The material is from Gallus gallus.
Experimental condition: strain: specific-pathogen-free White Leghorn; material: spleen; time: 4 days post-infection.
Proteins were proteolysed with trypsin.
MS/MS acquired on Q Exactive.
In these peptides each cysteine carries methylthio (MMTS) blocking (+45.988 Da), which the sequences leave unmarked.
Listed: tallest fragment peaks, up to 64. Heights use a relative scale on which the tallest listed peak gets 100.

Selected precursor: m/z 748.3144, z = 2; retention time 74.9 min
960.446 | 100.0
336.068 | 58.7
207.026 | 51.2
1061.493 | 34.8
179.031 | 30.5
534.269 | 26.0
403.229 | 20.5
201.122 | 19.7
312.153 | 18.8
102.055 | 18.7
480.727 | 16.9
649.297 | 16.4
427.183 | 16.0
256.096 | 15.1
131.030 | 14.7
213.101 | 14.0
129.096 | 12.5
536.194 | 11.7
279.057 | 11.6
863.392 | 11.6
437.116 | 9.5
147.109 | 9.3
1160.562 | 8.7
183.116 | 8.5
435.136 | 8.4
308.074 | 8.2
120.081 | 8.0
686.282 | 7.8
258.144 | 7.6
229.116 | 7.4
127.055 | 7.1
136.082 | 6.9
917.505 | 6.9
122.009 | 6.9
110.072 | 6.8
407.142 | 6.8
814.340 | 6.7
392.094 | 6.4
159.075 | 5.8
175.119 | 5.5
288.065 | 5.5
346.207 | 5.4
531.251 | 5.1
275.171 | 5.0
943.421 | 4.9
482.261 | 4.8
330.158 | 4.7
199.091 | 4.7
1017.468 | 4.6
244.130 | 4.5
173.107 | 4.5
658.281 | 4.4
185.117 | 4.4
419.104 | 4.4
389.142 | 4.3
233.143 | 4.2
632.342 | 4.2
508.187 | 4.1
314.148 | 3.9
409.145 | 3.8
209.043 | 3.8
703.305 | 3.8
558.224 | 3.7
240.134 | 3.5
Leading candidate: GCEVTPDVDMGAQK
Est. probability: 0.99
Modifications: only the fixed ones
Elemental formula: C59H98N16O23S3
Error: -0.7 ppm
Bond coverage: 10 of 13
Protein: FERM domain containing kindlin 3 (FERMT3, A0A8V0X5F9)
Location: 464-477
What each peak is:
960.446 | 100.0 y9
336.068 | 58.7 b3
207.026 | 51.2 b2
1061.493 | 34.8 y10
179.031 | 30.5 a2
534.269 | 26.0 y5
403.229 | 20.5 y4
201.122 | 19.7 internal VT
312.153 | 18.8 internal PDV
102.055 | 18.7 immonium E
480.727 | 16.9 y9^2
649.297 | 16.4 y6
427.183 | 16.0 internal PDVD
256.096 | 15.1 ?
131.030 | 14.7 ?
213.101 | 14.0 ?
129.096 | 12.5 ?
536.194 | 11.7 ?
279.057 | 11.6 ?
863.392 | 11.6 y8
437.116 | 9.5 ?
147.109 | 9.3 ?
1160.562 | 8.7 y11
183.116 | 8.5 ?
435.136 | 8.4 b4
308.074 | 8.2 a3
120.081 | 8.0 ?
686.282 | 7.8 ?
258.144 | 7.6 y2-17
229.116 | 7.4 internal EV
127.055 | 7.1 ?
136.082 | 6.9 ?
917.505 | 6.9 ?
122.009 | 6.9 ?
110.072 | 6.8 ?
407.142 | 6.8 a4
814.340 | 6.7 ?
392.094 | 6.4 ?
159.075 | 5.8 ?
175.119 | 5.5 ?
288.065 | 5.5 ?
346.207 | 5.4 y3
531.251 | 5.1 y10^2
275.171 | 5.0 y2
943.421 | 4.9 y9-17
482.261 | 4.8 ?
330.158 | 4.7 ?
199.091 | 4.7 ?
1017.468 | 4.6 ?
244.130 | 4.5 ?
173.107 | 4.5 ?
658.281 | 4.4 ?
185.117 | 4.4 ?
419.104 | 4.4 ?
389.142 | 4.3 ?
233.143 | 4.2 ?
632.342 | 4.2 ?
508.187 | 4.1 ?
314.148 | 3.9 ?
409.145 | 3.8 ?
209.043 | 3.8 ?
703.305 | 3.8 ?
558.224 | 3.7 internal PDVDM
240.134 | 3.5 ?